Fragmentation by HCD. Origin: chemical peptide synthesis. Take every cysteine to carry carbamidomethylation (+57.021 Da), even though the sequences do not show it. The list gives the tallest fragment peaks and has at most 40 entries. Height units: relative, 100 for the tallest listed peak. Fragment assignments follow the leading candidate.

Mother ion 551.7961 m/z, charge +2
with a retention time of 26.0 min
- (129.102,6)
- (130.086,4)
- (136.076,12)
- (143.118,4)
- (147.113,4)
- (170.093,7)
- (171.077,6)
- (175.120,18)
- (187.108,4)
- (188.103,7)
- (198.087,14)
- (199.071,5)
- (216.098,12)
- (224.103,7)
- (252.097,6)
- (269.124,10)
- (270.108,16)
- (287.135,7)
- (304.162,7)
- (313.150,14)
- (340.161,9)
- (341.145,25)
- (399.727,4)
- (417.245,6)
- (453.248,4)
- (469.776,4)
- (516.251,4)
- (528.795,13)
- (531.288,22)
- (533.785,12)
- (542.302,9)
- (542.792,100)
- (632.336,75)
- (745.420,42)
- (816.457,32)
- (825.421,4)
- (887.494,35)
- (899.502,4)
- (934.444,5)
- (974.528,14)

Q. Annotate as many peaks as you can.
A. y1 at 175.120 | y2 at 304.162 | y3 at 417.245 | y4 at 531.288 | y5 at 632.336 | y6 at 745.420 | y7 at 816.457 | y8 at 887.494 | y9 at 974.528 | b2 at 216.098 | b3 at 287.135 | y7-H2O^2+ at 399.727 | b2-H2O at 198.087 | b2-NH3 at 199.071 | b3-H2O at 269.124 | b3-NH3 at 270.108 | b4-H2O at 340.161 | b4-NH3 at 341.145 | b5-H2O at 453.248 | a2 at 188.103 | prec-H2O^2+ at 542.792

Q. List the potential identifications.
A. QSAALTNIER (prob. 0.99)

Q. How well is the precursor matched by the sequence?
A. The deviation from the calculated m/z of 551.7962 is -0.2 ppm.

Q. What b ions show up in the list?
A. b2 and b3.